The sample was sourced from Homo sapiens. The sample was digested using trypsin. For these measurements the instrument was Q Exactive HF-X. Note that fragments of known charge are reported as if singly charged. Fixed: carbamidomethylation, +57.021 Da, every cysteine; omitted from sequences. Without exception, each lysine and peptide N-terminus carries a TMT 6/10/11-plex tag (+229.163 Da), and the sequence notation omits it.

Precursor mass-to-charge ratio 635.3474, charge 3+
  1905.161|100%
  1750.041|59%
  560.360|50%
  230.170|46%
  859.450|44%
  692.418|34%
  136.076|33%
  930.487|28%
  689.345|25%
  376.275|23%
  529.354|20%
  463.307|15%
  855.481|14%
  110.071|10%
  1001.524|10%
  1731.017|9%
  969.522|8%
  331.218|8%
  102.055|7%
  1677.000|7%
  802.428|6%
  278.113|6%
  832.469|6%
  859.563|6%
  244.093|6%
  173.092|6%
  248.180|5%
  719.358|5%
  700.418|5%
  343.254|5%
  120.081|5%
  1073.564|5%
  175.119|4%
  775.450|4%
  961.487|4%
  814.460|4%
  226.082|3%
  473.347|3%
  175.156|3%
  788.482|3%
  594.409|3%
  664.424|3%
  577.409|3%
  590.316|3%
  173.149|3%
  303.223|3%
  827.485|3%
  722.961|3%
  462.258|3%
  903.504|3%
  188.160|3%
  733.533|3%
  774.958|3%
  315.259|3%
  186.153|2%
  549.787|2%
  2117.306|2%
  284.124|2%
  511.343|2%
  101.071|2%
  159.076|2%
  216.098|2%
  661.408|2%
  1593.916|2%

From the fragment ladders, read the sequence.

Precursor at m/z 635.3474 and 3+, hence neutral mass 1903.020 Da.

Series: y; read from: C-terminus; start: water plus a proton (19.018):
y1 376.275: +357.257 = K(+229.16)
y2 463.307: +87.032 = S
y3 560.360: +97.053 = P
y4 661.408: +101.048 = T
y? 775.450: +114.042 = a mass that would fit N, or G + G
y? 832.469: +57.019 = G
y? 903.504: +71.035 = A
Interval from the last y ion to the full peptide (MH+): 1000.52 = a gap of unknown composition

b ions, from the N-terminus, starting at a proton (1.007):
b1 331.218: +330.211 = T with the terminal +229.16
b? 689.345: +358.127 = a gap of unknown composition
b? 802.428: +113.083 = L/I
b? 859.450: +57.022 = G
b? 930.487: +71.037 = A
b? 1001.524: +71.037 = A

Putting the steps together: T<gap 358.127>LGAAAG<gap 114.042>TPSK. This is not a full sequence. Any L could be I.

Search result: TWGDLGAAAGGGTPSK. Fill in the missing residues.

WGD weighs 358.128, for the gap of 358.127.
GG weighs 114.043, for the gap of 114.042.
Total: 1903.021 Da calculated, 1903.020 Da from the precursor.

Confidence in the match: 0.99
Annotated peaks: y1 = 376.275; y2 = 463.307; y3 = 560.360; y4 = 661.408; y6 = 775.450; y7 = 832.469; y8 = 903.504; b1 = 331.218; b4 = 689.345; b5 = 802.428; b6 = 859.450; b7 = 930.487; b8 = 1001.524; y5-H2O = 700.418; y7-H2O = 814.460; a1 = 303.223; internal GGT = 216.098; tag ion = 230.170